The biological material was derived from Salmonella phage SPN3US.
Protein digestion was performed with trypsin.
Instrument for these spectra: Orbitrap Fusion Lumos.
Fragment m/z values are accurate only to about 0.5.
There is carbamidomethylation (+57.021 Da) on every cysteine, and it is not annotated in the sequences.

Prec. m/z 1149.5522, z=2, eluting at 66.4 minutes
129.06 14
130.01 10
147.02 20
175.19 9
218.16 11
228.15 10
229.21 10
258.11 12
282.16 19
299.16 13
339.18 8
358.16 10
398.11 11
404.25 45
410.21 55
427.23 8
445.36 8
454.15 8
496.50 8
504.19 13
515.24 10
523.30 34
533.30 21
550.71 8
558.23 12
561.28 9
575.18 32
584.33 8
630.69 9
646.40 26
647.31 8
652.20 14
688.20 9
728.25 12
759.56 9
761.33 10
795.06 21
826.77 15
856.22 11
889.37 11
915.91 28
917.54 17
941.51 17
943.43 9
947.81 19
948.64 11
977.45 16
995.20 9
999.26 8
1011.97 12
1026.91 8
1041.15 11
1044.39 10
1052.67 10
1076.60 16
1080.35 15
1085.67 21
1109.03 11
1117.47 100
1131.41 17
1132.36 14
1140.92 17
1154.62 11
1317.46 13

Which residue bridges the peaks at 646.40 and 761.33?
Subtraction gives 114.93, which matches the residue mass of aspartate (D) (115.03).

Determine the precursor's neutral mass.
2297.090 Da. Working: subtract the proton mass 1.00728 from the m/z, then multiply by 2.

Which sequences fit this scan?
[Gln->pyro-Glu]-QAVQIEQHYGRPM[Oxidation]DIEWAK
Assignment confidence: 99%

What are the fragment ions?
y1-H2O (129.06); y1 (147.02); y2 (218.16); b3 (282.16); y3 (404.25); b4 (410.21); y4-H2O (515.24); b5 (523.30); y4 (533.30); y5 (646.40); y5 M+1 (647.31); b6 (652.20); y6 (761.33); a8 (889.37); b8 (917.54); b17²⁺ (1041.15)

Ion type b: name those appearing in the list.
b3, b4, b5, b6, b8 and b17.